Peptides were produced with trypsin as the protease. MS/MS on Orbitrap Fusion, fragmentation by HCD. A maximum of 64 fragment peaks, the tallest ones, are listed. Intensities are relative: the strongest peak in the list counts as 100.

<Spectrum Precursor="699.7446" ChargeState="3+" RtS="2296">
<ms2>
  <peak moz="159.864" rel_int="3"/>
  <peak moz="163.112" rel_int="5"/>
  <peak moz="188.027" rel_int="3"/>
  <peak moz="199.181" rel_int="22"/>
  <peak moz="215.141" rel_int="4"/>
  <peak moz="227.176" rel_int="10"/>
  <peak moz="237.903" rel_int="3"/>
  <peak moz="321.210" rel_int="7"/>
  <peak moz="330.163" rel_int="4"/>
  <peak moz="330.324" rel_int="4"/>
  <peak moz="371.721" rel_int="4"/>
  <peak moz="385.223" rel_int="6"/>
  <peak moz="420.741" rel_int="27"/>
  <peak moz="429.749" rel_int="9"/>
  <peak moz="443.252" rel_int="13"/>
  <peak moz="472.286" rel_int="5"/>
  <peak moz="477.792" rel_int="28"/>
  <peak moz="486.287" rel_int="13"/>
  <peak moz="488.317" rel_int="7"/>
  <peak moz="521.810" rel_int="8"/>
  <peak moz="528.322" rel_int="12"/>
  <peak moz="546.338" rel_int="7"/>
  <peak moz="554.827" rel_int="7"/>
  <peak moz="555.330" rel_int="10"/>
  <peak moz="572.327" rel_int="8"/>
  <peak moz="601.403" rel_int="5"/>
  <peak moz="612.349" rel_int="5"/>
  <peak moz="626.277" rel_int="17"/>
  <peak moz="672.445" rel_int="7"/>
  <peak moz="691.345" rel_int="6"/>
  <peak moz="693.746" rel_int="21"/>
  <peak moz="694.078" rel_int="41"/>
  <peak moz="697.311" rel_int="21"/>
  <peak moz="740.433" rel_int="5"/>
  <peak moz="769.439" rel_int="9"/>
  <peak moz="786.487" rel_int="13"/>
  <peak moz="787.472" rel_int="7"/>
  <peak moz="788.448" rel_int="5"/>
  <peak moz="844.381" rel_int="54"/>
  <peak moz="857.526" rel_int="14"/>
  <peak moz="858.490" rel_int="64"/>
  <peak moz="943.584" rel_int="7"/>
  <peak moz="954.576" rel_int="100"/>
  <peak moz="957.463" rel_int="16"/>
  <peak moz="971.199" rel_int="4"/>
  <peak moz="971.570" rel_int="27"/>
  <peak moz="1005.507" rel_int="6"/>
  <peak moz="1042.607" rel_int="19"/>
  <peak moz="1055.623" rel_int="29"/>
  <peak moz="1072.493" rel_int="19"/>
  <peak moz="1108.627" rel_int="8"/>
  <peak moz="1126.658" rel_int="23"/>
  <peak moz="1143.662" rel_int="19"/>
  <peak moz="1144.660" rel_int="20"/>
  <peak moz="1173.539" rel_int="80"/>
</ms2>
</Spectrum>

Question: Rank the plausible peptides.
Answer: RLIYGPSAIATPANAITVLR, probability 99%

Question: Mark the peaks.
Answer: {"199.181": "internal-LI-CO", "215.141": "internal-IT", "227.176": "internal-LI", "385.223": "b7-H2O(2+)", "420.741": "b8-H2O(2+)", "429.749": "b8(2+)", "477.792": "y9(2+)", "486.287": "b9(2+)", "488.317": "y4", "521.810": "b10(2+)", "528.322": "y10(2+)", "546.338": "b4", "554.827": "y11-H2O(2+)", "555.330": "y11-NH3(2+)", "572.327": "b11(2+)", "601.403": "y5", "612.349": "b12-NH3(2+)", "672.445": "y6", "693.746": "precursor-H2O(3+)", "694.078": "precursor-NH3(3+)", "769.439": "b7-H2O", "786.487": "y7", "857.526": "y8", "858.490": "b8", "954.576": "y9", "971.570": "b9", "1042.607": "b10", "1055.623": "y10", "1108.627": "y11-H2O", "1126.658": "y11", "1143.662": "b11", "1144.660": "b11 M+1"}

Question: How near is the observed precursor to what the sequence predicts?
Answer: We calculate m/z 699.7441, so the error is +0.6 ppm.

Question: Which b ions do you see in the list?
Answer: b4, b8, b9, b10 and b11.

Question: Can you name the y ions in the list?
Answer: y4, y5, y6, y7, y8, y9, y10 and y11.

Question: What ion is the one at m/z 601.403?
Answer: m/z 601.403 represents y5, namely the last 5 residues (ITVLR), charge 1+.